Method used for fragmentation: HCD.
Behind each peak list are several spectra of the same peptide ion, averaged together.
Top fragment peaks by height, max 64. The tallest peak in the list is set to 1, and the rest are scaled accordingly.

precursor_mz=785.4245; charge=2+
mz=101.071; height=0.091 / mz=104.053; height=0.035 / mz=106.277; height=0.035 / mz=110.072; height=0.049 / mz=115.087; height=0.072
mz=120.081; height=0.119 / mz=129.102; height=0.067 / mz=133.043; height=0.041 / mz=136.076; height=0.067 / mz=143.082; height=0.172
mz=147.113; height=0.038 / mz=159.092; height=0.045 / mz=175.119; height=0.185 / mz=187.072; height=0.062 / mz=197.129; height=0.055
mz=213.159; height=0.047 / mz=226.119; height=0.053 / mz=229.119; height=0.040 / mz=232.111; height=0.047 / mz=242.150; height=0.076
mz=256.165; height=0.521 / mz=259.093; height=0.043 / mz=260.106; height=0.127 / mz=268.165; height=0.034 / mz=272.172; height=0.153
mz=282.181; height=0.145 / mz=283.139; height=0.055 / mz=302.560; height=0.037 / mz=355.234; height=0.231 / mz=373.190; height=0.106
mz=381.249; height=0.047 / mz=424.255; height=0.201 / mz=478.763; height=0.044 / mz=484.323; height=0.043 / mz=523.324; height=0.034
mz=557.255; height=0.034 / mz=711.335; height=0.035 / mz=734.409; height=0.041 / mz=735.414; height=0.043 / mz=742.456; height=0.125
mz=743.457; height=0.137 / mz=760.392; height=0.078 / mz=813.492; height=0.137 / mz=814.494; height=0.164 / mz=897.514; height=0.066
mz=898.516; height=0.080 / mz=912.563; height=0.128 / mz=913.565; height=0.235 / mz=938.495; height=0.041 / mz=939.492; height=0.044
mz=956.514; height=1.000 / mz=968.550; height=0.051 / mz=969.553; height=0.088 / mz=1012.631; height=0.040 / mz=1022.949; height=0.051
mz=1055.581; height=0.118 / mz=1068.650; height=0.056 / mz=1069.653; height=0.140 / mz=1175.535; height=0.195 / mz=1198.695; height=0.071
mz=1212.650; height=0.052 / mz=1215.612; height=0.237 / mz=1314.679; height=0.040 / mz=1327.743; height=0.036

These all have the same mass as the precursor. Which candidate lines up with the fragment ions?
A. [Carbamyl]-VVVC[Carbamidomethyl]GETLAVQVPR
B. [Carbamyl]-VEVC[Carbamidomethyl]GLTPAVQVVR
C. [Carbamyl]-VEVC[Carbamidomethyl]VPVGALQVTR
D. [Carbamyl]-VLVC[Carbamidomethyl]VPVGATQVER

[Carbamyl]-VLVC[Carbamidomethyl]VPVGATQVER, choice D.

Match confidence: 0.99
Labelled peaks: y1 (175.119) | y7 (760.392) | y9 (956.514) | y9(2+) (478.763) | y10 (1055.581) | y11 (1215.612) | y12 (1314.679) | b1 (143.082) | b2 (256.165) | b3 (355.234) | y9-NH3 (939.492) | a1 (115.087) | internal VP (197.129) | internal LV (213.159) | internal VE (229.119) | internal VC[Carbamidomethyl]-CO (232.111) | internal VC[Carbamidomethyl] (260.106) | internal LVC[Carbamidomethyl] (373.190) | Q immonium (101.071) | C(cam) immonium (133.043)